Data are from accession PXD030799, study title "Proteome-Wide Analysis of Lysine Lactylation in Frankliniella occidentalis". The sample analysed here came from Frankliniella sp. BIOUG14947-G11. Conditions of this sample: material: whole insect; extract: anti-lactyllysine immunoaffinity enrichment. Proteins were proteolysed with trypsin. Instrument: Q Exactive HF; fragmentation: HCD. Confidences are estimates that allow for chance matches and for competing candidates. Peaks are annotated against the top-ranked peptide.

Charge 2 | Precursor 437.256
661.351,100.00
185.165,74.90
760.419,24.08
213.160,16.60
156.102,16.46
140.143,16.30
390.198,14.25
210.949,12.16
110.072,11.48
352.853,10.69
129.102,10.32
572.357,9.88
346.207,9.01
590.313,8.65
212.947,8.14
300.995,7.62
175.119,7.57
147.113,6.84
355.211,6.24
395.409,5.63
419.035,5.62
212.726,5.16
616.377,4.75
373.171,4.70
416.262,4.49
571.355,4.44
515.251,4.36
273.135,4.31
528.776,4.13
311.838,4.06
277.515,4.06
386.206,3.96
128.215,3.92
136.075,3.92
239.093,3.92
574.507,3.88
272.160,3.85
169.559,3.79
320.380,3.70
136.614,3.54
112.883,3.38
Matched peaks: y1 = 147.113 | y3 = 390.198 | y4 = 590.313 | y5 = 661.351 | y6 = 760.419 | b2 = 213.160 | y1-H2O = 129.102 | y3-NH3 = 373.171 | a2 = 185.165 | int AK(+72.02) = 272.160 | int AK(+72.02)N = 386.206
ID: LVAK(+72.02)NEK
Chance of being right: 75%
Neutral mass: 872.497 Da